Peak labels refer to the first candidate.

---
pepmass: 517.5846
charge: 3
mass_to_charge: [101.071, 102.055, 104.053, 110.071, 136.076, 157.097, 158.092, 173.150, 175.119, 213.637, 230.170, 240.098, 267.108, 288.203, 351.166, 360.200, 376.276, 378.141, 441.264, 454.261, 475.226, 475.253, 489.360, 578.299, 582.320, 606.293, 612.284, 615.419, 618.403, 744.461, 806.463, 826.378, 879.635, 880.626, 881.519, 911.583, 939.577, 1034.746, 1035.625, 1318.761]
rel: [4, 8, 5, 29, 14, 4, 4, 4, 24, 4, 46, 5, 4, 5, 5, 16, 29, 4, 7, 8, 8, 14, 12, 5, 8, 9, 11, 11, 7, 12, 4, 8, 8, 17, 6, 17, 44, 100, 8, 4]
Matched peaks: 175.119 [y1], 360.200 [y3], 475.226 [y4], 612.284 [y5], 475.253 [b2], 606.293 [b3], 826.378 [b5], 158.092 [y1-NH3], 578.299 [a3], 101.071 [immonium Q], 104.053 [immonium M], 110.071 [immonium H], 136.076 [immonium Y], 230.170 [cleaved tag]
Likeliest peptide: [+229.1629]-MNMYGLHDGQR (99%)
PTMs: a TMT 6/10/11-plex tag on the N-terminus
Molecular formula: C62[13C]4H104N19[15N]O19S2
Matched intensity: 36%
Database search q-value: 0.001
Protein: Tenascin-X (TNXB, P22105)
Position in protein: 1540-1550
Organism: Homo sapiens
Measured neutral mass: 1549.732 Da
Stretches of unproven order: M1-N2, Y4-G5, G9-Q10

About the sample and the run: Taxon: Homo sapiens. Sample details: material: esophageal biopsy; multiplexed: Barrett's esophagus, paired adjacent normal and non-Barrett's control biopsies. Proteolysis: trypsin. Tandem mass spectra were obtained on Q Exactive HF-X. The peak lists were processed by MaxQuant, which moves fragments of known charge to their 1+ m/z.